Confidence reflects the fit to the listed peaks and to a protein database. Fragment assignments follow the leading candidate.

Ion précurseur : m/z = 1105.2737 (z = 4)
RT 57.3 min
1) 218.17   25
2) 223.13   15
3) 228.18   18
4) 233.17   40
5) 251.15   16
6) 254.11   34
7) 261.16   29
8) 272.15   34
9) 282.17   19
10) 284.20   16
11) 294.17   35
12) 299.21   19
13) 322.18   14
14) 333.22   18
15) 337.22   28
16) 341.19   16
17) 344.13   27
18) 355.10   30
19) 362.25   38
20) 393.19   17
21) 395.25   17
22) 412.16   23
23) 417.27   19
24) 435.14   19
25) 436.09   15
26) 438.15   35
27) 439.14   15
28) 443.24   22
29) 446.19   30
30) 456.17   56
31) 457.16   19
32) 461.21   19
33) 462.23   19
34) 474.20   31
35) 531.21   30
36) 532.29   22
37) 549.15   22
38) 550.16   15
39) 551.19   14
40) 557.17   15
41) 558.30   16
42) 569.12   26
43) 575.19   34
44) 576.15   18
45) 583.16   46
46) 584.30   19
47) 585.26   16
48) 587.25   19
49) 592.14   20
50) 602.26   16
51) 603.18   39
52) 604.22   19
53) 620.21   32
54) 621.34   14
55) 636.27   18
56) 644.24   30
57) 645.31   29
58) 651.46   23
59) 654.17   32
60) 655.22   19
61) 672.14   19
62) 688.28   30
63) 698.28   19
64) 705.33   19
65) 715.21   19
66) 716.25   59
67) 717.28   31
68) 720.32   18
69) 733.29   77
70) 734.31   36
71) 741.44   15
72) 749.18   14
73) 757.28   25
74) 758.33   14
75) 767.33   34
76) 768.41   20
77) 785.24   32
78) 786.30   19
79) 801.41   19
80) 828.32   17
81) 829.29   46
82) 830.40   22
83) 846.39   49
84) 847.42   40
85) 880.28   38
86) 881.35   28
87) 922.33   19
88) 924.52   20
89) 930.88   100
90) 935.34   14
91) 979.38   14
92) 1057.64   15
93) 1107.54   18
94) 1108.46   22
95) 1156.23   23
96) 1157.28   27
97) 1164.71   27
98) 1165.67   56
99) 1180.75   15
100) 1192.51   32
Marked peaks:
- y3, 333.22
- y4, 446.19
- y5, 583.16
- y6, 720.32
- y7, 880.28
- y8, 979.38
- y18^2+, 1107.54
- b3, 272.15
- b4, 435.14
- b6, 620.21
- b7, 733.29
- b8, 846.39
- b3-18, 254.11
- b6-17, 603.18
- b7-17, 716.25
- a7, 705.33
- y2 or b4^2+, 218.17
- y5 isotope, 584.30
- b6-17 isotope, 604.22
- b6 isotope, 621.34
- b7-17 isotope, 717.28
- b7 isotope, 734.31
- y7 isotope, 881.35
Putative IDs:
- LASYANILPSSTTPTIPYTVNTMDEHLDMMMVC[Carbamidomethyl]HHLDAK - 90%
Precursor mass error: +2.2 ppm | Bonds covered: 12 of 38 | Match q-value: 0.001 | Protein match: Urease subunit alpha (ureC, P77837) | Residues: 290-328 | Stretches of unproven order: L1-S3, A5-N6, P9-N21, T22-M31, D37-K39

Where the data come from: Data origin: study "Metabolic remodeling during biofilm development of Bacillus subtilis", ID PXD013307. The sample material stems from Bacillus subtilis subsp. subtilis NCIB 3610 = ATCC 6051 = DSM 10. Recorded for this sample: strain: NCIB 3610; material: pellicle biofilm cells; time: 32 h. The protein sample was treated with trypsin for digestion. Frag. method: HCD. Expect fragment mass errors of up to 0.5 m/z.